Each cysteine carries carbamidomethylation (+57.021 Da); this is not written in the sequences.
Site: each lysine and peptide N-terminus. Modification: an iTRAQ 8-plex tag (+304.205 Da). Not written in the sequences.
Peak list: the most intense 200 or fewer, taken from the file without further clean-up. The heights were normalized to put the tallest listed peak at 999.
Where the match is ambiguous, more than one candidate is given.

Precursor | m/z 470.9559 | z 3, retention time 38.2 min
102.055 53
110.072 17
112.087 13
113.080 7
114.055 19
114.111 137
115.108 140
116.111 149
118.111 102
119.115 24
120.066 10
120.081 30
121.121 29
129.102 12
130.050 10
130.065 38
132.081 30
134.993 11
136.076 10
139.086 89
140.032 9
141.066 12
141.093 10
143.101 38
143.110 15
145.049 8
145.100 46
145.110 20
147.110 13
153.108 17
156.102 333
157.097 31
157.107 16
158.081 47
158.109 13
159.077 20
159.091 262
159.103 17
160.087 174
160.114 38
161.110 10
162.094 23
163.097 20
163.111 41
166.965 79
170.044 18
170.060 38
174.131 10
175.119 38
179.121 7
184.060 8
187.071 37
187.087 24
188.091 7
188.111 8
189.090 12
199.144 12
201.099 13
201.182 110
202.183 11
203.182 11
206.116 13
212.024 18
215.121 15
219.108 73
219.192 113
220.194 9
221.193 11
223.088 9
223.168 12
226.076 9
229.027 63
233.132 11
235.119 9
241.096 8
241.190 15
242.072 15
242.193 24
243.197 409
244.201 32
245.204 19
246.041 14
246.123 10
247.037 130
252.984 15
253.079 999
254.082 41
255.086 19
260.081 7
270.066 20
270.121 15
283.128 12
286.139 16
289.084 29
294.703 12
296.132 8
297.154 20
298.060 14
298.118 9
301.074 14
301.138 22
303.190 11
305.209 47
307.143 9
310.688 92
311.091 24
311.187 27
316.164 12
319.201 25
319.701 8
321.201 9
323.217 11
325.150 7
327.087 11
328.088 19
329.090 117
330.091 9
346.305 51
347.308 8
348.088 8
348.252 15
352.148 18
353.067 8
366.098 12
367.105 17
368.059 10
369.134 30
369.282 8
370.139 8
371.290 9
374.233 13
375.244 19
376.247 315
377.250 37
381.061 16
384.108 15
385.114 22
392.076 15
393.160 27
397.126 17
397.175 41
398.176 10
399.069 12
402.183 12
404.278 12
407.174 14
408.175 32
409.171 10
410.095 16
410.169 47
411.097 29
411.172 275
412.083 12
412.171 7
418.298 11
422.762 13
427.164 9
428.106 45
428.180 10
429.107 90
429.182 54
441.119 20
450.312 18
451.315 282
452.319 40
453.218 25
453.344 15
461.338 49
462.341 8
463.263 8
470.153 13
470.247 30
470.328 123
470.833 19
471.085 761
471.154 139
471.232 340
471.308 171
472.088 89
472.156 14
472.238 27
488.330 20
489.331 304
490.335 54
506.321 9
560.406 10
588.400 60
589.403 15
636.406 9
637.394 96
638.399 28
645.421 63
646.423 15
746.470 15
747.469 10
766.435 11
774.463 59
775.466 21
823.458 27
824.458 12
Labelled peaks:
451.32,y1
637.39,y2
319.20,y2^2+
766.44,y3
823.46,y4
376.25,b1
489.33,b2
588.40,b3
645.42,b4
774.46,b5
310.69,y2-NH3^2+
348.25,a1
461.34,a2
560.41,a3
746.47,a5
286.14,VGE internal
102.06,imm. E
159.09,imm. W
305.21,tag ion
114.11,tag reporter
115.11,tag reporter
116.11,tag reporter
118.11,tag reporter
119.12,tag reporter
121.12,tag reporter
311.19,y2-NH3^2+ isotope
319.70,y2^2+ isotope
377.25,b1 isotope
452.32,y1 isotope
462.34,a2 isotope
490.34,b2 isotope
589.40,b3 isotope
638.40,y2 isotope
646.42,b4 isotope
747.47,a5 isotope
775.47,b5 isotope
824.46,y4 isotope
Sequence: AIVGEWK [high]
Mods: only the fixed ones
Formula: C52[13C]14H107N15[15N]2O16
Calculated mass: 1409.8492 Da
Precursor mass error: -2.4 ppm
Intensity explained: 27%
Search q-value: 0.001
Measured neutral mass: 1409.846 Da
Order taken from the database: none

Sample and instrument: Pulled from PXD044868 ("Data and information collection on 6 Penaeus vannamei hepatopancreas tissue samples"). In terms of species, the sample is from Penaeus vannamei. The sample: material: hepatopancreas; treatment: white spot syndrome virus infection; time: 12 h post infection. The digest was prepared with trypsin. Analysis was carried out on Q Exactive HF.